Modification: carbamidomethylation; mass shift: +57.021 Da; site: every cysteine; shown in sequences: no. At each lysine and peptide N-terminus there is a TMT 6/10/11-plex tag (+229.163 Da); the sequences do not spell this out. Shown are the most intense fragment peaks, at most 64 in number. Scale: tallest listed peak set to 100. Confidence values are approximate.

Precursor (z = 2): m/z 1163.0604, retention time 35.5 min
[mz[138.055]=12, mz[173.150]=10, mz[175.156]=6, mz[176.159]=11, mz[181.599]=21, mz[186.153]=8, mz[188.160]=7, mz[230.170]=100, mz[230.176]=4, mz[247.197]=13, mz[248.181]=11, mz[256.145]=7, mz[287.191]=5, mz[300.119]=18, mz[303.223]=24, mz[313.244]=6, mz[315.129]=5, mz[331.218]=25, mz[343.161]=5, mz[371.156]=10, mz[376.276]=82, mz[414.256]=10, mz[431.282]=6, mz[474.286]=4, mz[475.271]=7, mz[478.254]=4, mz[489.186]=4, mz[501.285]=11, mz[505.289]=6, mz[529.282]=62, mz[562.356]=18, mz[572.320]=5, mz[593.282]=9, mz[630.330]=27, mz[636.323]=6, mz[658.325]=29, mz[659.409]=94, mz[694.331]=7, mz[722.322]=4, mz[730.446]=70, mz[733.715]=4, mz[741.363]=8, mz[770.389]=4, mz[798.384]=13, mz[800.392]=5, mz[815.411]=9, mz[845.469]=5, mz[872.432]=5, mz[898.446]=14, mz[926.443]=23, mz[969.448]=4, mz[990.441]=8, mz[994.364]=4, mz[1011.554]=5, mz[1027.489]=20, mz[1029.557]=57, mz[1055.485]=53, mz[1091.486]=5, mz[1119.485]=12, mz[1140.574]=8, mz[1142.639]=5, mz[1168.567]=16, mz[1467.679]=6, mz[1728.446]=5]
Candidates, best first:
1) TM[Oxidation]DEM[Oxidation]GQEIPSDAPWK | 99%
Mods: oxidation on M2 and oxidation on M5; Formula: C94[13C]8H159N21[15N]2O34S2; Calculated monoisotopic mass: 2324.1070 Da; Error: -0.3 ppm; Matched intensity: 62%; Bond coverage: 11 of 15; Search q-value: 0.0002; From protein: Amine oxidase [flavin-containing] B (Maob, P19643); Position in protein: 121-136; Order not shown by the fragments: M5-E8, P10-S11
Labelled peaks: whole tag (230.170), int PSD (300.119), a1 (303.223), int GQE (315.129), b1 (331.218), int PSDA (371.156), y1 (376.276), b2-CH4SO (414.256), b2 (478.254), b3-CH4SO (529.282), y2 (562.356), b3 (593.282), b4-CH4SO (658.325), y3 (659.409), a4 (694.331), b4 (722.322), y4 (730.446), y5 (845.469), b7-CH4SO (990.441), y7-H2O (1011.554), y7 (1029.557), b8-CH4SO (1119.485), y8 (1142.639)

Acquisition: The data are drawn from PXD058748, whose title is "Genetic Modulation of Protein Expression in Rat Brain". The material is from Rattus norvegicus. The sample: material: whole brain. The sample was digested using trypsin. Acquired on Orbitrap Fusion with HCD.